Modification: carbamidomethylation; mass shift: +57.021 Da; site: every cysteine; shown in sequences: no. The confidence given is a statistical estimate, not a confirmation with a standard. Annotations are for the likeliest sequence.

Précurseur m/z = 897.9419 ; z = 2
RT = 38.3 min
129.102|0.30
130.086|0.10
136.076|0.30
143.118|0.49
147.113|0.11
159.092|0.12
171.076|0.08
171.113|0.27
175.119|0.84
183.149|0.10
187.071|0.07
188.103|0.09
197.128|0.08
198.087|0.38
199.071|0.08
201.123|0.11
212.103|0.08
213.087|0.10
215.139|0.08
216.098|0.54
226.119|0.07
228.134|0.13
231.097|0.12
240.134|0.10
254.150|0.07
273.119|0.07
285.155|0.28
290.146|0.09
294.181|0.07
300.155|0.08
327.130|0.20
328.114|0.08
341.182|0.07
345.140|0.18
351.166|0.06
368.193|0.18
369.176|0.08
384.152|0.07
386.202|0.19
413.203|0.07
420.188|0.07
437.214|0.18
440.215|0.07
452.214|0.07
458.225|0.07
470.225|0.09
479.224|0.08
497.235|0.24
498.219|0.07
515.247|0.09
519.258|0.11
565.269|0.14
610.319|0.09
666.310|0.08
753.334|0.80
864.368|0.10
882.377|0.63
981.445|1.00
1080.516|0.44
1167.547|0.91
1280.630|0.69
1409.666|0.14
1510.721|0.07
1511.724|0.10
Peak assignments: 175.12 y1 +R, 290.15 y2 +D, 437.21 y3 +F, 565.27 y4 +Q, 753.33 y6 +GM, 882.38 y7 +E, 981.45 y8 +V, 1080.52 y9 +V, 1167.55 y10 +S, 1280.63 y11 +L, 1409.67 y12 +E, 1510.72 y13 +T, 171.11 b2 +GI, 285.16 b3 +N, 386.20 b4 +T, 515.25 b5 +E, 273.12 y2-NH3, 420.19 y3-NH3, 864.37 y7-H2O, 368.19 b4-H2O, 369.18 b4-NH3, 497.24 b5-H2O, 498.22 b5-NH3, 610.32 b6-H2O, 143.12 a2, 187.07 EG internal, 188.10 NT-CO internal, 198.09 NT-H2O internal, 201.12 LS internal, 213.09 TE-H2O internal, 216.10 NT internal, 228.13 IN internal, 231.10 TE internal, 327.13 NTE-H2O internal, 345.14 NTE internal, 458.23 INTE internal, 1511.72 y13 M+1
Possible peptides:
1) GINTELSVVEGMQFDR 99%
Modified residues: none | Precursor mass error: +4.1 ppm | Matched intensity: 79% | Bond coverage: 13 of 15 | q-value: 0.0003 | Observed mass: 1793.869 Da

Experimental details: Digestion: trypsin. Which instrument and fragmentation? Q Exactive and HCD.